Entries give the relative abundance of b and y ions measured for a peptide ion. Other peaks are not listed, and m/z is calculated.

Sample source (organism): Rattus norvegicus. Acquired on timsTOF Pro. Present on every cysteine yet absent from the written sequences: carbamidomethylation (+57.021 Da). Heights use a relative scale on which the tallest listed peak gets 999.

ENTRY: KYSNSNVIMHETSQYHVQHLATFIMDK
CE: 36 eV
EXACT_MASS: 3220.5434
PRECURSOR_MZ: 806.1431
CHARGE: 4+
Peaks
m/z 587.79 intensidad 610 "b10²⁺"
m/z 651.85 intensidad 999 "y11²⁺"
m/z 652.31 intensidad 88 "b11²⁺"
m/z 694.32 intensidad 539 "b6"
m/z 702.83 intensidad 769 "b12²⁺"
m/z 754.38 intensidad 557 "y6"
m/z 793.38 intensidad 115 "b7"
m/z 810.38 intensidad 398 "b14²⁺"
m/z 938.50 intensidad 318 "y8"
m/z 1024.50 intensidad 416 "y17²⁺"
m/z 1037.51 intensidad 645 "b9"
m/z 1075.56 intensidad 495 "y9"
m/z 1093.03 intensidad 495 "y18²⁺"
m/z 1203.62 intensidad 354 "y10"
END

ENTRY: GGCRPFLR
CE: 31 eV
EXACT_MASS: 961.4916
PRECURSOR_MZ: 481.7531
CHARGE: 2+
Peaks
m/z 275.08 intensidad 390 "b3"
m/z 288.20 intensidad 299 "y2"
m/z 431.18 intensidad 512 "b4"
m/z 435.27 intensidad 320 "y3"
m/z 532.32 intensidad 999 "y4"
m/z 675.30 intensidad 527 "b6"
m/z 788.39 intensidad 360 "b7"
END

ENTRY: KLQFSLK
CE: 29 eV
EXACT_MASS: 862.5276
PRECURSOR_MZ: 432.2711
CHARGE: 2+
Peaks
m/z 260.20 intensidad 492 "y2"
m/z 347.23 intensidad 644 "y3"
m/z 370.24 intensidad 637 "b3"
m/z 494.30 intensidad 876 "y4"
m/z 604.35 intensidad 528 "b5"
m/z 622.36 intensidad 999 "y5"
m/z 717.43 intensidad 369 "b6"
m/z 735.44 intensidad 905 "y6"
END

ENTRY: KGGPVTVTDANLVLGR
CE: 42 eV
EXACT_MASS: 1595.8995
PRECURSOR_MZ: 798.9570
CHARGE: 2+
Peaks
m/z 345.22 intensidad 500 "y3"
m/z 439.27 intensidad 210 "b5"
m/z 444.29 intensidad 526 "y4"
m/z 540.31 intensidad 596 "b6"
m/z 557.38 intensidad 517 "y5"
m/z 639.38 intensidad 780 "b7"
m/z 740.43 intensidad 438 "b8"
m/z 742.46 intensidad 789 "y7"
m/z 855.46 intensidad 631 "b9"
m/z 857.48 intensidad 482 "y8"
m/z 926.49 intensidad 999 "b10"
m/z 958.53 intensidad 964 "y9"
m/z 1057.60 intensidad 254 "y10"
m/z 1158.65 intensidad 377 "y11"
m/z 1257.72 intensidad 333 "y12"
END

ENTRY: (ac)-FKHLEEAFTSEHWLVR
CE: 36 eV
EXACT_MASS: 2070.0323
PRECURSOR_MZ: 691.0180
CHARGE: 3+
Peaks
m/z 274.19 intensidad 351 "y2"
m/z 318.18 intensidad 530 "b2"
m/z 355.71 intensidad 746 "y5²⁺"
m/z 387.27 intensidad 851 "y3"
m/z 449.23 intensidad 55 "b7²⁺"
m/z 455.24 intensidad 808 "b3"
m/z 463.75 intensidad 635 "y7²⁺"
m/z 514.27 intensidad 549 "y8²⁺"
m/z 522.76 intensidad 327 "b8²⁺"
m/z 568.32 intensidad 327 "b4"
m/z 573.28 intensidad 697 "b9²⁺"
m/z 573.35 intensidad 444 "y4"
m/z 587.80 intensidad 666 "y9²⁺"
m/z 687.84 intensidad 672 "y11²⁺"
m/z 697.37 intensidad 444 "b5"
m/z 710.41 intensidad 271 "y5"
m/z 749.85 intensidad 351 "b12²⁺"
m/z 752.36 intensidad 672 "y12²⁺"
m/z 808.91 intensidad 542 "y13²⁺"
m/z 826.41 intensidad 240 "b6"
m/z 839.45 intensidad 561 "y6"
m/z 877.44 intensidad 999 "y14²⁺"
m/z 897.45 intensidad 438 "b7"
m/z 899.43 intensidad 228 "b14²⁺"
m/z 926.48 intensidad 537 "y7"
m/z 948.97 intensidad 444 "b15²⁺"
m/z 1027.53 intensidad 808 "y8"
m/z 1044.51 intensidad 327 "b8"
m/z 1145.56 intensidad 130 "b9"
m/z 1174.60 intensidad 364 "y9"
m/z 1232.59 intensidad 80 "b10"
m/z 1245.64 intensidad 290 "y10"
m/z 1361.64 intensidad 271 "b11"
END